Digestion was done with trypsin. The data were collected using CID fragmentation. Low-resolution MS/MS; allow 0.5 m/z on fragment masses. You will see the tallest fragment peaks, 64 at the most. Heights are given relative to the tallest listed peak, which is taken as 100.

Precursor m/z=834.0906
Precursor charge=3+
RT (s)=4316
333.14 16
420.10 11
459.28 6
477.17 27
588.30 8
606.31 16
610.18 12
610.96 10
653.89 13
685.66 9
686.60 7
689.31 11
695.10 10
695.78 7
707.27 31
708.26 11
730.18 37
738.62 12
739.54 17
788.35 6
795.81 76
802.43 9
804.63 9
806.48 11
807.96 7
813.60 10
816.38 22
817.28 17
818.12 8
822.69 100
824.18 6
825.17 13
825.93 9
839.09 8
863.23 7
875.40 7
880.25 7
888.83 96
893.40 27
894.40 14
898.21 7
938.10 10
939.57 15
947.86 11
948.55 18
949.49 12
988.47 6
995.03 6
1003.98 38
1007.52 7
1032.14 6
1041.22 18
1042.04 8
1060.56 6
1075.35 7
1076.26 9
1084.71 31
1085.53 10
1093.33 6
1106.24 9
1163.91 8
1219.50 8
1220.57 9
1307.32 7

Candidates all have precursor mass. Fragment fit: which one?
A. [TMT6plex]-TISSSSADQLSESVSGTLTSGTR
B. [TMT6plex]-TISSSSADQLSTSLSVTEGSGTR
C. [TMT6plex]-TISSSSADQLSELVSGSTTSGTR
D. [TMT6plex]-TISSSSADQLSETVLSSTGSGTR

Answer: B, [TMT6plex]-TISSSSADQLSTSLSVTEGSGTR. b and y ions that find a matching peak: 7 for A, 13 for B, 8 for C and 8 for D.

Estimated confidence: near certain, 99%
Fragment annotation: 333.14 -> y3, 420.10 -> y4, 459.28 -> y5-H2O, 477.17 -> y5, 588.30 -> y6-H2O, 606.31 -> y6, 653.89 -> b11^2+, 707.27 -> y7, 708.26 -> y7 isotope, 788.35 -> y8-H2O, 804.63 -> b14^2+, 806.48 -> y8, 839.09 -> b15-H2O^2+, 875.40 -> y9-H2O, 893.40 -> y9, 894.40 -> y9 isotope, 947.86 -> b17^2+, 988.47 -> y10-H2O, 1003.98 -> b18-H2O^2+, 1032.14 -> b19-H2O^2+, 1041.22 -> b19^2+, 1084.71 -> b20^2+, 1219.50 -> b10